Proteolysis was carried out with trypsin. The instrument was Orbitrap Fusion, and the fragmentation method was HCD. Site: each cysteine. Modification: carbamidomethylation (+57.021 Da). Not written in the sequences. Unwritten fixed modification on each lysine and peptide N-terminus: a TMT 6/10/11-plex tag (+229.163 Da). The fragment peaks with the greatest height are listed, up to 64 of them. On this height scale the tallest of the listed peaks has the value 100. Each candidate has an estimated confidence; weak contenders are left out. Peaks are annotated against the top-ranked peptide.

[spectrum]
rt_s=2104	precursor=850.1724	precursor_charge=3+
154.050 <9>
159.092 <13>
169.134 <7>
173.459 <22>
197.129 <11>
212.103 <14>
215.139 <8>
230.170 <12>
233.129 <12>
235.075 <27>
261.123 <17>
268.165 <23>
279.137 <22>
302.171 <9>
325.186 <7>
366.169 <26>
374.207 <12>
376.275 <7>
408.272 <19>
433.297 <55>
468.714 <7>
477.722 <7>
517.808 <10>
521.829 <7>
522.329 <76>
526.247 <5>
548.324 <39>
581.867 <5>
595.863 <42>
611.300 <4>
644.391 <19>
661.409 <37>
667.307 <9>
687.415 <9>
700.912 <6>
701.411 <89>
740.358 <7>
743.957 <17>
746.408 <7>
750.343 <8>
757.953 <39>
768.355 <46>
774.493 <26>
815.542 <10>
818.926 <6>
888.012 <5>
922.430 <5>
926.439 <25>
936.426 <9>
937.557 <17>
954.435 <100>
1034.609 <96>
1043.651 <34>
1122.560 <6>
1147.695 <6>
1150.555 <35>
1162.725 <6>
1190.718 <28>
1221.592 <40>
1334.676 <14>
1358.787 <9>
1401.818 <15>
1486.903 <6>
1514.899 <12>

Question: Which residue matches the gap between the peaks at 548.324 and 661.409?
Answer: They sit 113.085 apart, and that matches leucine or isoleucine (L/I) (residue mass 113.084).

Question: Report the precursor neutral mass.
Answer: The value is 2547.495 Da, the product of (m/z − 1.00728) and 3.

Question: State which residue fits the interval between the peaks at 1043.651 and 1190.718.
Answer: With a residue mass of 147.068, phenylalanine (F) matches the gap of 147.067.

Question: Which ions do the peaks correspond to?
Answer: y1 +K at 376.28, y2 +G at 433.30, y3 +D at 548.32, y4 +L at 661.41, y5 +L at 774.49, y6 +Y at 937.56, y7 +P at 1034.61, y7²⁺ at 517.81, y8 +L at 1147.70, y10 +PN at 1358.79, b3 +KLD at 815.54, b3²⁺ at 408.27, b5 +LD at 1043.65, b5²⁺ at 522.33, b6 +F at 1190.72, b6²⁺ at 595.86, b7²⁺ +P at 644.39, b8 +N at 1401.82, b8²⁺ at 701.41, b9 +L at 1514.90, b9²⁺ at 757.95, b11²⁺ +PY at 888.01, a6 at 1162.73, a9 at 1486.90, int. PN at 212.10, int. PY-CO at 233.13, int. PY at 261.12, int. PNL at 325.19, int. LPY at 374.21, cleaved tag at 230.17

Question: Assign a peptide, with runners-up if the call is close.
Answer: {"KLDLDFPNLPYLLDGK": "99%"}

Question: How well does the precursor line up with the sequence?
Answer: From the calculated m/z, 850.1713, an error of +1.3 ppm follows.